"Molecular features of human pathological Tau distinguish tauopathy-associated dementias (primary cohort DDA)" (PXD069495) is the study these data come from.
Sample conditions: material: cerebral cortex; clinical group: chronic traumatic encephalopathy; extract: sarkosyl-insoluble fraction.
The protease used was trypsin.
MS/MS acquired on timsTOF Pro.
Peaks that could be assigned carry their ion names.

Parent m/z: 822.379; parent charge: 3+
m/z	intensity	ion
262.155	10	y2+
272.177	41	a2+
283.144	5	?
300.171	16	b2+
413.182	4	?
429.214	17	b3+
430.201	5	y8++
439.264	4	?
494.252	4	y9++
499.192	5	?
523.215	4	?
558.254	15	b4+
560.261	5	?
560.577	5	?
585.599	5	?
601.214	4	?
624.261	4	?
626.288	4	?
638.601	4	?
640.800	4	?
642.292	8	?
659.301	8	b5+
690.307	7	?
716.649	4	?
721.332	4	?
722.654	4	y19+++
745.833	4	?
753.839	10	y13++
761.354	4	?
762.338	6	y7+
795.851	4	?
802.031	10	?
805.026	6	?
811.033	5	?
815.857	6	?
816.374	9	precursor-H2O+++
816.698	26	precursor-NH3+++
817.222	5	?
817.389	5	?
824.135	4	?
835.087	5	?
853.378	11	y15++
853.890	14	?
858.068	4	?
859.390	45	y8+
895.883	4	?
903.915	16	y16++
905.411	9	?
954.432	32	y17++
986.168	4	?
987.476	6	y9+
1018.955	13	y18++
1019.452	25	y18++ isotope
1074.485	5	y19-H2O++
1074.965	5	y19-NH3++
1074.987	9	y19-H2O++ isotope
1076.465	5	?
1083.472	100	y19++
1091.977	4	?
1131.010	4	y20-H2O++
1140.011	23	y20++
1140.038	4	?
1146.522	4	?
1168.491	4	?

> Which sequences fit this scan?
WIEETTAQQEMMKPGQAEDSR
Probability correct: 0.99
Close rivals: none found